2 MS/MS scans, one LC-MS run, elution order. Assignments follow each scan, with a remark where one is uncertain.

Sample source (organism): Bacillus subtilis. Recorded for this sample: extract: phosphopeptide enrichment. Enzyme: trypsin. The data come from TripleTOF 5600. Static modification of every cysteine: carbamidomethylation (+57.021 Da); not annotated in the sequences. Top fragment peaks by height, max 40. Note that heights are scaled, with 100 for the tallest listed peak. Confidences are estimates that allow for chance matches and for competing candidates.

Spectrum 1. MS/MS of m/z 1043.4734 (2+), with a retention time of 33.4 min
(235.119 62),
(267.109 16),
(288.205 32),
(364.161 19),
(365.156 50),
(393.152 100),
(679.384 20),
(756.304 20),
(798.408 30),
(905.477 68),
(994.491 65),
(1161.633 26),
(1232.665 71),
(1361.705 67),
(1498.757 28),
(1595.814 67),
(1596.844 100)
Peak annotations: y2 +LR 288.205 | y5 +VYE 679.384 | y7 +PE 905.477 | y9 +QK 1161.633 | y10 +A 1232.665 | y11 +E 1361.705 | y12 +H 1498.757 | y13 +P 1595.814 | y13++ 798.408 | b4-H3PO4 393.152 | b7-H3PO4 756.304 | parent-H3PO4++ 994.491 | internal HP 235.119 | internal EH 267.109 | internal EHP 364.161
Possible peptides:
- GS(ph)EHPHEAQKPEVYELR | 0.99
Molecular formula: C87H133N26O32P
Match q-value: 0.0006
Protein's organism: Bacillus subtilis

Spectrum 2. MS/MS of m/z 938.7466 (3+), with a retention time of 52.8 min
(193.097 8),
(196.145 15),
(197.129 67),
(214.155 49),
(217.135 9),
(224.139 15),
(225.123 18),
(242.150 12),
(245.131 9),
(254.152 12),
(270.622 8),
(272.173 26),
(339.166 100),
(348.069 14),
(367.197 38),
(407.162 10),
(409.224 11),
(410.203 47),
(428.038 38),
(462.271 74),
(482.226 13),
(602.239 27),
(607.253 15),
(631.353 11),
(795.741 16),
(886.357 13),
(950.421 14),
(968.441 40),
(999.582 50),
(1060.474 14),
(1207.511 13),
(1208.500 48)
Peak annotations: nothing assigned
Possible peptides: no confident match